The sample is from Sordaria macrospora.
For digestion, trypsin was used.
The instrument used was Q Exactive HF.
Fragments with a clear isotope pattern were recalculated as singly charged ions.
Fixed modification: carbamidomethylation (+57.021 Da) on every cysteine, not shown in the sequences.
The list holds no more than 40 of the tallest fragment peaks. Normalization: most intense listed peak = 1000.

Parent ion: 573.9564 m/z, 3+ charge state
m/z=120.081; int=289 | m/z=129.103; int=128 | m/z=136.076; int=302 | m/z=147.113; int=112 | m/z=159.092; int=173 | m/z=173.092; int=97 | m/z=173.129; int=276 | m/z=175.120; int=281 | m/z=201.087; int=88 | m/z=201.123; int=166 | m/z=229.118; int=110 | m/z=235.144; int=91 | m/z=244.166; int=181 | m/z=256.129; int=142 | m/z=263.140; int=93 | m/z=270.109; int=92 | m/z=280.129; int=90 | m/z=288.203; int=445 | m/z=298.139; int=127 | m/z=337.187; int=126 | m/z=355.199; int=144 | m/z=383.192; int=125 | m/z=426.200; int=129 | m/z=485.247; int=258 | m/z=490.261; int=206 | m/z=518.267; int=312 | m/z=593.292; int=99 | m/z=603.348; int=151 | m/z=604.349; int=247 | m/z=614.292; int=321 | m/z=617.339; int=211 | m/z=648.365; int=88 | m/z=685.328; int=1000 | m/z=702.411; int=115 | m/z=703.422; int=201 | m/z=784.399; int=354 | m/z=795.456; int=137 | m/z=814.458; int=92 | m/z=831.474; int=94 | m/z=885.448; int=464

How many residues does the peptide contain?
15 residues.

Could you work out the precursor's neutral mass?
A neutral mass of 1718.847 Da follows from (m/z − 1.00728) × 3.

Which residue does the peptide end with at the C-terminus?
Arginine, symbol R.

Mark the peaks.
120.081 -> Imm-F, 136.076 -> Imm-Y, 173.092 -> a2, 173.129 -> internal SI-CO, 175.120 -> y1, 201.087 -> b2, 201.123 -> internal SI, 270.109 -> b3-H2O, 383.192 -> b4-H2O, 485.247 -> y3, 614.292 -> y4, 685.328 -> y5, 784.399 -> y6, 885.448 -> y7

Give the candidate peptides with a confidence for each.
1. EASIYTGITVAEYFR [99%]

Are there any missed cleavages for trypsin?
No, none.

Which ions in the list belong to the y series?
y1, y3, y4, y5, y6 and y7.

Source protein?
V-type proton ATPase catalytic subunit A (SMACR_07533, A0A8S8ZUJ3), residues 543 to 557.